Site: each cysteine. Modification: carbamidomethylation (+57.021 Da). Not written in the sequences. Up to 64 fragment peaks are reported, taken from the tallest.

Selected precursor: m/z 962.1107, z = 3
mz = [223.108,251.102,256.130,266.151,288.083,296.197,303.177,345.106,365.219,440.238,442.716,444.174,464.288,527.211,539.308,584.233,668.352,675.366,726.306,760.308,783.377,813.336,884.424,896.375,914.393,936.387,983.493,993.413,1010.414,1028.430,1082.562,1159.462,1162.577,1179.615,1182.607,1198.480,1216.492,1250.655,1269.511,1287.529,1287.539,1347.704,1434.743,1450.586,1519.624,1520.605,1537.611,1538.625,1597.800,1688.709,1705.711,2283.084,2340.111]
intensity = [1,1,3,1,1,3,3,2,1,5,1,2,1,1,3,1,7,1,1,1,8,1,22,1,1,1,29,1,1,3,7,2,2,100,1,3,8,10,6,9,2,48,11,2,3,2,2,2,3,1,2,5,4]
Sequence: VGN[Deamidated]GDTGPNTGGMGAYSPAPVVTDEVHQR
Conf.: strong, 90%
Molecular formula: C120H186N36O45S
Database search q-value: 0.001
Protein's organism: Enterobacter cloacae
Neutral mass: 2883.310 Da
Stretches of unproven order: V1-D5, P8-N9, Q28-R29
What each peak is: 223.108 = internal YS-CO, 251.102 = internal YS, 256.130 = internal TGP, 266.151 = internal PAP, 288.083 = internal N[Deamidated]GD, 296.197 = internal PVV, 303.177 = y(2), 345.106 = internal GN[Deamidated]GD, 365.219 = internal PAPV, 440.238 = y(3), 442.716 = y(7)²⁺, 444.174 = b(5), 464.288 = internal PAPVV, 527.211 = b(6)-H2O, 539.308 = y(4), 584.233 = b(7)-H2O, 668.352 = y(5), 783.377 = y(6), 813.336 = b(9), 884.424 = y(7), 896.375 = b(10)-H2O, 914.393 = b(10), 983.493 = y(8), 1010.414 = b(12)-H2O, 1028.430 = b(12), 1082.562 = y(9), 1159.462 = b(13), 1179.615 = y(10), 1198.480 = b(14)-H2O, 1216.492 = b(14), 1250.655 = y(11), 1269.511 = b(15)-H2O, 1287.529 = b(15), 1347.704 = y(12), 1434.743 = y(13), 1450.586 = b(16), 1519.624 = b(17)-H2O, 1520.605 = b(17)-NH3, 1597.800 = y(14), 1705.711 = b(19), 2283.084 = y(22), 2340.111 = y(23)

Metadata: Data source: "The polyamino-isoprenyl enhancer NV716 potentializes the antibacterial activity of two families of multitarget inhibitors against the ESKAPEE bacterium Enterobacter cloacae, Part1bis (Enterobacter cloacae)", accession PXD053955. The analysed material came from Enterobacter cloacae. Experimental condition: strain: ATCC 23355; material: cell lysate; extract: streptavidin enrichment of click-labelled proteins. Proteins were proteolysed with trypsin. The mass spectrometer was Q Exactive Plus. Charge deconvolution was applied to those fragments whose charge was readable.